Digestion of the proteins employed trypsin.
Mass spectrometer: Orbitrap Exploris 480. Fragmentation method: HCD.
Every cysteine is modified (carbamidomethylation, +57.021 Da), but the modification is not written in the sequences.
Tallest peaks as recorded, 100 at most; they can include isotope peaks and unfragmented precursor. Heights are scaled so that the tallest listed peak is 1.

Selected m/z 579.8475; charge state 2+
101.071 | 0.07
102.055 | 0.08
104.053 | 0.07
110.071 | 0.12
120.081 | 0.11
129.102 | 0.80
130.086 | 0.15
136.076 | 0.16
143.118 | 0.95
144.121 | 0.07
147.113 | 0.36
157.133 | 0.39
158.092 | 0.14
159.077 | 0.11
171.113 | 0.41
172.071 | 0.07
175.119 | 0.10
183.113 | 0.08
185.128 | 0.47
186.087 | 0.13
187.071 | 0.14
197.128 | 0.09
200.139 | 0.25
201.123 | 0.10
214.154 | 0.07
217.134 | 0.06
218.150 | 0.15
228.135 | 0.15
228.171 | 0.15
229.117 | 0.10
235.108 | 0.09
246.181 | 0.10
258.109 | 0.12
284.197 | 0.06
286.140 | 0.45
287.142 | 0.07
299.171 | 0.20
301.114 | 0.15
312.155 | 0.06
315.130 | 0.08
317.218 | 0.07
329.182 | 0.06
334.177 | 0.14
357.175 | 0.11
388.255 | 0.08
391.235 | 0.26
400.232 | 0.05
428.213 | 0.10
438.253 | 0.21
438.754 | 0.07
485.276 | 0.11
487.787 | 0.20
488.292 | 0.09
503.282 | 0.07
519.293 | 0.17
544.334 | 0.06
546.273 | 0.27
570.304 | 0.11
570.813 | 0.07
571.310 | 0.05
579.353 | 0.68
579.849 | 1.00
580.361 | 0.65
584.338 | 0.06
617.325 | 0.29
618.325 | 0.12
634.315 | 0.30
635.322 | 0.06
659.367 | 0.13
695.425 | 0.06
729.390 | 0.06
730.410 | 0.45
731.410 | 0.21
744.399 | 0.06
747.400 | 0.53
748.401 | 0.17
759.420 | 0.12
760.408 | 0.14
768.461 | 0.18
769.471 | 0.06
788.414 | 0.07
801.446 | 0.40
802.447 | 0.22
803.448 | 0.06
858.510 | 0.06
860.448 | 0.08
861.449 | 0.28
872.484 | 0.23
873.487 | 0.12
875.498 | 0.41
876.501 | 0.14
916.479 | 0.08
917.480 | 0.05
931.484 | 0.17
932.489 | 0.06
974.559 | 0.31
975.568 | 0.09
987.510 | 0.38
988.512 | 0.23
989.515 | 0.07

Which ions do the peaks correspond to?
mz,ion
120.081,immonium F
129.102,y1-H2O
130.086,y1-NH3
147.113,y1
157.133,a2
185.128,b2
284.197,b3
391.235,y3
438.253,y8(2+)
438.754,y8(2+)+i
487.787,y9(2+)
488.292,y9(2+)+i
519.293,y5
544.334,y10(2+)
579.849,parent(2+)
634.315,y6
635.322,y6+i
729.390,y7-H2O
747.400,y7
748.401,y7+i
768.461,b8
769.471,b8+i
875.498,y8
876.501,y8+i
974.559,y9
975.568,y9+i

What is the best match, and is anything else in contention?
ALVKLDGAPFK (99%)
Further peaks fit a co-eluting peptide: GLDAALNDAVAK, 2+, precursor 579.31. Ions: b2 171.113, y2 218.150, b3 286.140, y3 317.218, b4 357.175, y4 388.255, b5 428.213, y5 503.282, y6 617.325, y7 730.410, y8 801.446, y9 872.484, y10 987.510